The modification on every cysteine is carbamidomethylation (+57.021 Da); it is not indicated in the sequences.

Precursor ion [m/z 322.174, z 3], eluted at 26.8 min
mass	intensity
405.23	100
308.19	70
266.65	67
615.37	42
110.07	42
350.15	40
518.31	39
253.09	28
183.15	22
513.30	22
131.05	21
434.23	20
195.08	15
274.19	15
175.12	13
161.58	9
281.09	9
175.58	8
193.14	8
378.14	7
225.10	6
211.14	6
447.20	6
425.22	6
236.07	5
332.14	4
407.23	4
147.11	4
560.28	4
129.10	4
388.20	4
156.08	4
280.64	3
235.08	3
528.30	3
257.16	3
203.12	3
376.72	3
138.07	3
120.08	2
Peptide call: PDHPLMVR, probability 99%
Modified residues: none; Formula: C42H69N13O11S; Monoisotopic mass: 963.4960 Da; Explained intensity: 74%; Bond coverage: 7 of 7
Ion assignments: 175.12 y1; 274.19 y2; 405.23 y3; 518.31 y4; 615.37 y5; 308.19 y5^2+; 376.72 y6^2+; 434.23 y7^2+; 350.15 b3; 175.58 b3^2+; 447.20 b4; 560.28 b5; 280.64 b5^2+; 257.16 y2-NH3; 388.20 y3-NH3; 425.22 y7-H2O^2+; 195.08 b2-H2O; 332.14 b3-H2O; 183.15 internal-PL-CO; 211.14 internal-PL; 225.10 internal-DH-CO; 253.09 internal-DH; 110.07 imm H

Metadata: Taxonomy: Homo sapiens. Note that fragmentation was by HCD.